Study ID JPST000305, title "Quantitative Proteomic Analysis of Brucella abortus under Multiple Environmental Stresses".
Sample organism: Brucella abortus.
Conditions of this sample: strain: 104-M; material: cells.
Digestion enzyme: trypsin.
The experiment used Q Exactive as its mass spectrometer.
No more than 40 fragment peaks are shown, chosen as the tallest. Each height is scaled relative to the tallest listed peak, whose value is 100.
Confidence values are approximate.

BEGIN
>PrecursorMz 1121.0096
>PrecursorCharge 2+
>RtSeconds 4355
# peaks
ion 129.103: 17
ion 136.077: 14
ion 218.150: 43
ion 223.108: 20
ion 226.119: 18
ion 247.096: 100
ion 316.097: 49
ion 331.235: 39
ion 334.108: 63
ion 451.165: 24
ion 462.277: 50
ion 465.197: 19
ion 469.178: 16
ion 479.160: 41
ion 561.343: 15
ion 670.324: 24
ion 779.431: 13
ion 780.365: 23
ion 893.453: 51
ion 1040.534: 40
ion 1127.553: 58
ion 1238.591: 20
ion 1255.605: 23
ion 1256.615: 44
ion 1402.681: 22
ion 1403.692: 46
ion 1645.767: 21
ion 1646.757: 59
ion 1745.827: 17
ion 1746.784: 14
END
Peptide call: MDSYVDQFQSFGGSMVMLAK [near certain]
Modifications: none
Chemical formula: C98H149N23O31S3
Monoisotopic mass: 2239.9952 Da
Intensity explained: 60%
Backbone bonds with an ion: 12 of 19
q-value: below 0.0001
Protein's organism: Brucella abortus
Peak annotations: 129.103 is y1-H2O | 136.077 is immonium Y | 218.150 is y2 | 316.097 is b3-H2O | 331.235 is y3 | 334.108 is b3 | 462.277 is y4 | 465.197 is internal DSYV | 479.160 is b4-H2O | 561.343 is y5 | 779.431 is y7 | 893.453 is y9 | 1040.534 is y10 | 1127.553 is y11 | 1238.591 is y12-NH3 | 1255.605 is y12 | 1402.681 is y13 | 1645.767 is y15